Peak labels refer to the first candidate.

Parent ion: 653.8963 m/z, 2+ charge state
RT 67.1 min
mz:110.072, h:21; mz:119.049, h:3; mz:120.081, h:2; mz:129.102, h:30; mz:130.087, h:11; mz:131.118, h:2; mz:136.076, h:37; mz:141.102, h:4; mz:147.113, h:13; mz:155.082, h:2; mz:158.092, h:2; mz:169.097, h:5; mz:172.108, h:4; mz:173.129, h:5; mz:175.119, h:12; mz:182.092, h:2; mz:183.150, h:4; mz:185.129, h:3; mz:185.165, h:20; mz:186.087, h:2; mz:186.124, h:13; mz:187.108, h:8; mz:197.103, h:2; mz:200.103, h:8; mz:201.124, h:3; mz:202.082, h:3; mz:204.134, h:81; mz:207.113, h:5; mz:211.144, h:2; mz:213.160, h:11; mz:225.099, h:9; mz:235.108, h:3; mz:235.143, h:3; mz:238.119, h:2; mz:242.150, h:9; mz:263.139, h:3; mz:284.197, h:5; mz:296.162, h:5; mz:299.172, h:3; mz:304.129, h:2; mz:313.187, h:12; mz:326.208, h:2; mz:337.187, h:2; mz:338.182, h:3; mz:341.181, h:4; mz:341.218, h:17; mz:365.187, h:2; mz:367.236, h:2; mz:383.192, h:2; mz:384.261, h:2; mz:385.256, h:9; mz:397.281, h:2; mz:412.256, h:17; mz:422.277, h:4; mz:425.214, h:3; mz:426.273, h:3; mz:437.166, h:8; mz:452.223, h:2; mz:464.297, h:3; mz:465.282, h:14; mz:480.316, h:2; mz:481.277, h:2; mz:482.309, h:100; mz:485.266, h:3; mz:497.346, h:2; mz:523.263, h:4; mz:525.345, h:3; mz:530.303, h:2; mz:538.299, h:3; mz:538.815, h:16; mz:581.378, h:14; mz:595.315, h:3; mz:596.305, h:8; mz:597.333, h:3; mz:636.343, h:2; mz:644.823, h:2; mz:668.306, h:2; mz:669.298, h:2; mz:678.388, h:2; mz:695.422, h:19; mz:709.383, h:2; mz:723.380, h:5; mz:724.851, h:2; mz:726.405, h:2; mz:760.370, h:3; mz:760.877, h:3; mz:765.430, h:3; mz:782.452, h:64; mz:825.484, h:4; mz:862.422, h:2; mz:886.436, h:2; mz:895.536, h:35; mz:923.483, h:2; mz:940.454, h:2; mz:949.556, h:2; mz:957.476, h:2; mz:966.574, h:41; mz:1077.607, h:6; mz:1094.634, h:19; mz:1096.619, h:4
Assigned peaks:
175.119 y1
385.256 y3
482.309 y4
581.378 y5
695.422 y6
782.452 y7
895.536 y8
966.574 y9
1094.634 y10
213.160 b2
341.218 b3
412.256 b4
525.345 b5
825.484 b8
158.092 y1-NH3
464.297 y4-H2O
465.282 y4-NH3
678.388 y6-NH3
765.430 y7-NH3
949.556 y9-NH3
1077.607 y10-NH3
538.815 y10-H2O++
709.383 b7-NH3
185.165 a2
384.261 a4
497.346 a5
172.108 int. QA-CO
173.129 int. LS-CO
183.150 int. PL-CO
185.129 int. AL
200.103 int. QA
201.124 int. LS
202.082 int. SN
211.144 int. PL
242.150 int. LQ
313.187 int. LQA
426.273 int. LQAL
Top candidate: VLQALSNVPPLR (near certain)
Modifications: none
Chemical formula: C59H103N17O16
Error: +0.9 ppm
Protein: Ubiquitin carboxyl-terminal hydrolase 39 (USP39, Q53GS9)
Position in protein: 239-250
Measured neutral mass: 1305.778 Da

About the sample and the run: Source organism: Homo sapiens. Fragmentation: HCD.